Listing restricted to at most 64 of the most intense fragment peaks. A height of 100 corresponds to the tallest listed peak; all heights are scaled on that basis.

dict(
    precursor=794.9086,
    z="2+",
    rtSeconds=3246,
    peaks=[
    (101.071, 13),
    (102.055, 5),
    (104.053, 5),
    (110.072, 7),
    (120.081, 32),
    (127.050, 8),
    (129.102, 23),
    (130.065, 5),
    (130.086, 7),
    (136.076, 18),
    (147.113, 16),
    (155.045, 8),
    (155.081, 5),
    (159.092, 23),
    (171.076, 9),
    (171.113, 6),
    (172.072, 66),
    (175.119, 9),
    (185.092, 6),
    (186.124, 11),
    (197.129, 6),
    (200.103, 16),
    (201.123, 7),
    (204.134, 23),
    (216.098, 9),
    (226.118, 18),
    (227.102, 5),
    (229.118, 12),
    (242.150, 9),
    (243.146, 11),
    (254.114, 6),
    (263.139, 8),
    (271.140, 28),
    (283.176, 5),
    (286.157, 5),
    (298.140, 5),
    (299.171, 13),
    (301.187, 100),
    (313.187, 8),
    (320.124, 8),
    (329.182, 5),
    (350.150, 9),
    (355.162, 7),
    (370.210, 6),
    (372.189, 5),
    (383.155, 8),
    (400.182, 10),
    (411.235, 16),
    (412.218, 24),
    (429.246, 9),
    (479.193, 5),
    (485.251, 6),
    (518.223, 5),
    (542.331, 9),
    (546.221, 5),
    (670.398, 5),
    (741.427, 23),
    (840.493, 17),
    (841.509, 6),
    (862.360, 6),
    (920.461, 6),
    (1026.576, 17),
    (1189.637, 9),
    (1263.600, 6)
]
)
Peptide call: GNVEYWVAQIQPGK
Confidence: near certain, 99%
Close rivals: none in contention
Molecular formula: C73H109N19O21; Calculated monoisotopic mass: 1587.8045 Da; Intensity explained: 79%; Order not shown by the fragments: G1-N2, A8-Q9
Peak assignments: 301.187 y3, 172.072 b2, 271.140 b3, 412.218 y4-NH3, 741.427 y7, 159.092 imm W, 129.102 y1-H2O, 204.134 y2, 136.076 imm Y, 226.118 internal-QP, 1026.576 y9, 840.493 y8, 411.235 y4-H2O, 147.113 y1, 200.103 internal-AQ, 299.171 internal-VAQ, 101.071 imm Q, 229.118 internal-VE, 243.146 a3, 186.124 y2-H2O, 400.182 b4, 350.150 internal-YW, 242.150 internal-QI, 429.246 y4, 1189.637 y10, 542.331 y5, 155.045 b2-NH3, 313.187 internal-AQI, 383.155 b4-NH3, 130.086 y1-NH3, 201.123 internal-VE-CO, 485.251 internal-WVAQ, 254.114 b3-NH3, 171.113 internal-VA, 370.210 internal-QIQ, 546.221 b5-NH3, 102.055 imm E, 286.157 internal-WV, 372.189 a4, 283.176 y3-H2O, 155.081 internal-PG, 479.193 internal-EYW

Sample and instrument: Proteins were cut into peptides with trypsin. Setup: Q Exactive HF, HCD.